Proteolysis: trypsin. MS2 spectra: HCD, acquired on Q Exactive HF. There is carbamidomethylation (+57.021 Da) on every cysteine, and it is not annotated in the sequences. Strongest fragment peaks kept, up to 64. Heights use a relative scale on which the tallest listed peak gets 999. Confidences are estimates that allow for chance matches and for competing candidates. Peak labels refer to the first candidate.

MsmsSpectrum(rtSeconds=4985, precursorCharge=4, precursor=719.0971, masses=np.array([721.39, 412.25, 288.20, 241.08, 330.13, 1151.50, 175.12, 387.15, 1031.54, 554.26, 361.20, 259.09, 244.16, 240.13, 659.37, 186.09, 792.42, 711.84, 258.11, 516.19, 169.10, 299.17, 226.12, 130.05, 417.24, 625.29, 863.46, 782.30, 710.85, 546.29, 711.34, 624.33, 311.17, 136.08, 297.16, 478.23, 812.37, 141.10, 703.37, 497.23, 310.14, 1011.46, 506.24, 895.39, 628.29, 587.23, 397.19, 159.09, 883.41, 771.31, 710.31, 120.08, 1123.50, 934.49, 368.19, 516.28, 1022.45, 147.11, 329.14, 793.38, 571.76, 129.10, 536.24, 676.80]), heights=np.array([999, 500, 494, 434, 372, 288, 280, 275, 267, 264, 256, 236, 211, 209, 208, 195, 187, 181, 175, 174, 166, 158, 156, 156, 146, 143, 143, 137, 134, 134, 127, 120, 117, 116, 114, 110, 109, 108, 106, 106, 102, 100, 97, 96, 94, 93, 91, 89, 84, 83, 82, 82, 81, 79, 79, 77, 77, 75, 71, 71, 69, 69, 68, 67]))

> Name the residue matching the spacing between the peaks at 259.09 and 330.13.
The distance between the peaks is 71.04, which fits the residue mass of alanine (A), 71.04.

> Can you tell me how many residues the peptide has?
The peptide is 31 residues long.

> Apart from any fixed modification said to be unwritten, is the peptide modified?
Yes, list acetylation on the N-terminus.

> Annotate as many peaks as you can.
147.11 y1, 244.16 y2, 412.25 y4, 624.33 y6, 721.39 y7, 361.20 y7(2+), 792.42 y8, 863.46 y9, 934.49 y10, 1031.54 y11, 516.28 y11(2+), 130.05 b1, 259.09 b2, 330.13 b3, 387.15 b4, 516.19 b5, 587.23 b6, 129.10 y1-18, 703.37 y7-18, 241.08 b2-18, 771.31 b8-18, 141.10 int. AP-28, 169.10 int. AP, 226.12 int. PQ, 240.13 int. APA, 258.11 int. EAG, 297.16 int. PQA, 310.14 int. PPD, 311.17 int. APAA, 329.14 int. AGEA, 368.19 int. PQAA, 478.23 int. PPDPA, 554.26 int. PQAAAD

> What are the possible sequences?
(+42.01)-SEAGEATTGGTTLPQAAADAPAAAPPDPAPK (firm, 99%)

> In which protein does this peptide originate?
Y-box-binding protein 3 (Ybx3, Q9JKB3), residues 2 to 32.

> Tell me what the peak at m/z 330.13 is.
Ion: b3. m/z: 330.13. Corresponds to the first 3 residues (SEA), charge 1+.